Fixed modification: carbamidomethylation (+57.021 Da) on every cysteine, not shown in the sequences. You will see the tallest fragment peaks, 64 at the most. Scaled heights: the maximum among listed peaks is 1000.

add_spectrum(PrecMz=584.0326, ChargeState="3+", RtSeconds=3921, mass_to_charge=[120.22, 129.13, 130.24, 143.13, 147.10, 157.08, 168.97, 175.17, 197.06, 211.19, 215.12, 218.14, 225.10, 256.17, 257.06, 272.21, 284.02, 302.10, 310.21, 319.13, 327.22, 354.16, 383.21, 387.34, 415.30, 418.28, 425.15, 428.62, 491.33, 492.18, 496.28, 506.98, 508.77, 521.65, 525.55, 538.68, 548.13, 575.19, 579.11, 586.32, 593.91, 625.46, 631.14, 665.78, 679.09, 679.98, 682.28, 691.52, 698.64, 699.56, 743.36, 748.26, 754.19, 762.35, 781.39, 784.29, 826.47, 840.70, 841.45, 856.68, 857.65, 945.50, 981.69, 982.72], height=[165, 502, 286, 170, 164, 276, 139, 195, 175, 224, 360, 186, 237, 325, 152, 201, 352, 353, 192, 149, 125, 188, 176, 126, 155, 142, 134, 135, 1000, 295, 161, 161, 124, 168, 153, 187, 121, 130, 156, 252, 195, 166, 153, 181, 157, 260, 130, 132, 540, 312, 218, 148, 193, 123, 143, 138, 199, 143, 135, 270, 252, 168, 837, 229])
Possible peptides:
1. VGVVSTLLPGLKPATVAK (prob. 99%)
PTMs: none; Molecular formula: C81H144N20O22; Mass error: -0.2 ppm; Explained intensity: 33%; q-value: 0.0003; Neutral mass: 1749.076 Da; Order taken from the database: V1-G2, S5-L7, P9-K12, P13-A14, T15-V16
Marked peaks: 129.13 is a(2) or y(1)-H2O, 147.10 is y(1), 157.08 is b(2), 218.14 is y(2), 256.17 is b(3), 418.28 is y(4), 491.33 is y(10)^2, 548.13 is y(11)^2, 586.32 is y(6), 698.64 is y(14)^2, 748.26 is y(15)^2, 981.69 is y(10), 982.72 is y(10) M+1

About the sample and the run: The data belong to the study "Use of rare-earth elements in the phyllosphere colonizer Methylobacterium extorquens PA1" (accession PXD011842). Source species: Methylorubrum extorquens PA1. Sample details: strain: PA1; material: bacterial cells. Digestion: trypsin. Tandem mass spectra were obtained on Orbitrap Fusion by means of HCD fragmentation. Fragments were measured at unit resolution, so match them within 0.5 m/z.